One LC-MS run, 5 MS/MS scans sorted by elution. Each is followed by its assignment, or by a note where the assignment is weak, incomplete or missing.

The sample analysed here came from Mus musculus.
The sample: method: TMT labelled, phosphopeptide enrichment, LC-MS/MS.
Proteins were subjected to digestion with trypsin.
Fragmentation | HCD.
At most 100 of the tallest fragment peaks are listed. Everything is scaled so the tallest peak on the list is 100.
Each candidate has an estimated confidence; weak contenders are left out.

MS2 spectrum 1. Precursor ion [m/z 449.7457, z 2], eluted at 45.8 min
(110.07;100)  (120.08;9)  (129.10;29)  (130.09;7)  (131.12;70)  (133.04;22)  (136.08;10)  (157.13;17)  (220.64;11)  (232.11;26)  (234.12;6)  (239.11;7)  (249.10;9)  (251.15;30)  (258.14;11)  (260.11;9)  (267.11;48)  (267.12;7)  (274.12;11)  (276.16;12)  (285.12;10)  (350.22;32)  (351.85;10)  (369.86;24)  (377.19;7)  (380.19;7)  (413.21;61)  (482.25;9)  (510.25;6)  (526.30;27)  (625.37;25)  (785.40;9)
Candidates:
1) LC(cam)VLHEK	0.95
PTMs: carbamidomethylation on C2; Formula: C39H67N11O11S
What each peak is: y2 (276.16) | y3 (413.21) | y4 (526.30) | y5 (625.37) | y6 (785.40) | b2 (274.12) | y1-H2O (129.10) | y1-NH3 (130.09) | y2-H2O (258.14) | VLH internal (350.22) | LHE internal (380.19) | C(cam)VLH internal (510.25) | imm(H) (110.07) | imm(C(cam)) (133.04)

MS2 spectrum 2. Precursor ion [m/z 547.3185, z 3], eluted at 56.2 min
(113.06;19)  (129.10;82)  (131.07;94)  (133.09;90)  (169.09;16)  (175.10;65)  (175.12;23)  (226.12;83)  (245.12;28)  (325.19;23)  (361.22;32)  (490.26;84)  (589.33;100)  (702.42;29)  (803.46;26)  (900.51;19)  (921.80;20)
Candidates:
1) KVPQVSTPTLVEVSR	0.99
PTMs: none; Formula: C72H126N20O23
What each peak is: y1 (175.12) | y3 (361.22) | y4 (490.26) | y5 (589.33) | y6 (702.42) | y7 (803.46) | y8 (900.51) | y2-NH3 (245.12) | PQ internal (226.12) | VPQ internal (325.19)

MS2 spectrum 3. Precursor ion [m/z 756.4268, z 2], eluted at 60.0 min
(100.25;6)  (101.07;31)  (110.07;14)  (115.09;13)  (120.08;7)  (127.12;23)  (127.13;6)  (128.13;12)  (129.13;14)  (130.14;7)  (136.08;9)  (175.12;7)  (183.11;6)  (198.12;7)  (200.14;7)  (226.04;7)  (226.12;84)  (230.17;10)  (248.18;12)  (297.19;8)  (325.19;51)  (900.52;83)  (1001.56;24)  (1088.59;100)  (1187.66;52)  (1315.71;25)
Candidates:
1) VPQVSTPTLVEVSR	0.90
PTMs: none; Formula: C66H114N18O22
What each peak is: y1 (175.12) | y8 (900.52) | y9 (1001.56) | y10 (1088.59) | y11 (1187.66) | y12 (1315.71) | b3 (325.19) | a3 (297.19) | PQ-CO internal (198.12) | PQ internal (226.12) | imm(Q) (101.07)

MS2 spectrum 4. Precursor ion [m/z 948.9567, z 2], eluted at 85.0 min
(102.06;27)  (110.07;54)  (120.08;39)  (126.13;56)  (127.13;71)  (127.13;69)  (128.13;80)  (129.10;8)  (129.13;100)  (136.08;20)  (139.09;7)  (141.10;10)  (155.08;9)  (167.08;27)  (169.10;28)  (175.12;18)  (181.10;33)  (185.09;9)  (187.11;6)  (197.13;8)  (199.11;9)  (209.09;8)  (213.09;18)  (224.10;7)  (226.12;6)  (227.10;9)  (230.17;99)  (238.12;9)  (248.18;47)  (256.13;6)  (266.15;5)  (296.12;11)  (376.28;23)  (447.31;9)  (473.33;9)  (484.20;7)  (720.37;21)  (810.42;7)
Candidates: no peptide assigned

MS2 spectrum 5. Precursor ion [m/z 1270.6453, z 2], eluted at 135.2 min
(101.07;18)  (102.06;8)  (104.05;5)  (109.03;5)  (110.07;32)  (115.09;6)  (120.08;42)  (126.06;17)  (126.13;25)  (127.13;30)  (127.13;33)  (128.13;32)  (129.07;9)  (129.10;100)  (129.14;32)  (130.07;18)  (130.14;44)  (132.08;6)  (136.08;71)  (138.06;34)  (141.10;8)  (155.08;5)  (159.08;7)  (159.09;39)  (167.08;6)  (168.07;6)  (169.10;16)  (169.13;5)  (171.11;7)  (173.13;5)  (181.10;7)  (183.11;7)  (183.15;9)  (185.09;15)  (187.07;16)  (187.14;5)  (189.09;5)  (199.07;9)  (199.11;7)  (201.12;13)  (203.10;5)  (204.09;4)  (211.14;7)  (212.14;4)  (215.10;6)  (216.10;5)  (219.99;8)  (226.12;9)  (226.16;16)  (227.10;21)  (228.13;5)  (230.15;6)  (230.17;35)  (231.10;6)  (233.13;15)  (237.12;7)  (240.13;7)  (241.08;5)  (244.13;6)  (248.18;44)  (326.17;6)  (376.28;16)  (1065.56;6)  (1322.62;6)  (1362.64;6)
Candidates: not identified